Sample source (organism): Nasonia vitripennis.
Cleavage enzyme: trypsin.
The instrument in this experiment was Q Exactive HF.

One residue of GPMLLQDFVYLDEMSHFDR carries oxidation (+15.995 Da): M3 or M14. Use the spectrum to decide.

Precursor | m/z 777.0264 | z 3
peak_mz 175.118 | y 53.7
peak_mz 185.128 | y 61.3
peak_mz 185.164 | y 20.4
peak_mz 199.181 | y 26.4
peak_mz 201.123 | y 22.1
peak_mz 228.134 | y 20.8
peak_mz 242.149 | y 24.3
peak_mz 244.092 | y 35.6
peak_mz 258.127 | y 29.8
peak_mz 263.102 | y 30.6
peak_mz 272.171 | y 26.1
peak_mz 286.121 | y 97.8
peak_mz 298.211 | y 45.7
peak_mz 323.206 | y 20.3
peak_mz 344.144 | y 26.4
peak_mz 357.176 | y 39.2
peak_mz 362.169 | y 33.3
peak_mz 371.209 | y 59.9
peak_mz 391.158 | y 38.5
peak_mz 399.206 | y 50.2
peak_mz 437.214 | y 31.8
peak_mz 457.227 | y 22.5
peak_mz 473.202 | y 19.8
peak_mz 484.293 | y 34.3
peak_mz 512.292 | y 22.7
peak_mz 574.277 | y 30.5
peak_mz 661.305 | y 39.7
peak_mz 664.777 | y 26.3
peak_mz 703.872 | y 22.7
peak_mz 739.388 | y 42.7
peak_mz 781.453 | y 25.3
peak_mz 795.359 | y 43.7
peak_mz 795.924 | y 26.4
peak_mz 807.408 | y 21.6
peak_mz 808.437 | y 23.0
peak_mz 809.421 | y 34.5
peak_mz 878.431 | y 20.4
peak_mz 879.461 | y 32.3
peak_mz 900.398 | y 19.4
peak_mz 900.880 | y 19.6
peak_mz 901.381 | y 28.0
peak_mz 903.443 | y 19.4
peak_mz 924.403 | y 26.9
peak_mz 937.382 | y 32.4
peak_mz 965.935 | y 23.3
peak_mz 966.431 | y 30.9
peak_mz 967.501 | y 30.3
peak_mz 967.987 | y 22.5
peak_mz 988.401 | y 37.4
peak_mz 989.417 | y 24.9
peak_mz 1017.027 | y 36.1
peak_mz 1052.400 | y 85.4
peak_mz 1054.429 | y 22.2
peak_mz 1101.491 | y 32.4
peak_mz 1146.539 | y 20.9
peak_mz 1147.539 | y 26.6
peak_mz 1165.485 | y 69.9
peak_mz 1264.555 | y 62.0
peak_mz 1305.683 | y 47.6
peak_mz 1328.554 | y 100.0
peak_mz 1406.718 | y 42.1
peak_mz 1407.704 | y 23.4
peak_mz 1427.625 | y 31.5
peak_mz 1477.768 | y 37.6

So it is M14: GPMLLQDFVYLDEM[Oxidation]SHFDR. The ions b3 at 286.121, y8 at 1052.400 and y10 at 1328.554 fit M14 and not M3.

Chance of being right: 99%
Assigned peaks: 1328.55 is y10, 286.12 is b3, 1052.40 is y8, 1165.49 is y9, 1264.56 is y10-CH4SO, 371.21 is a4, 175.12 is y1, 399.21 is b4, 661.31 is y5, 357.18 is LQD internal, 391.16 is QDF internal, 484.29 is a5, 362.17 is DFV internal, 937.38 is y7, 1101.49 is y9-CH4SO, 437.21 is y3, 1427.63 is y11, 966.43 is y15++ isotope, 574.28 is y4, 258.13 is a3, 901.38 is y14-NH3++ isotope, 1147.54 is b10-NH3, 664.78 is y10++, 965.94 is y15++, 512.29 is b5, 900.88 is y14-NH3++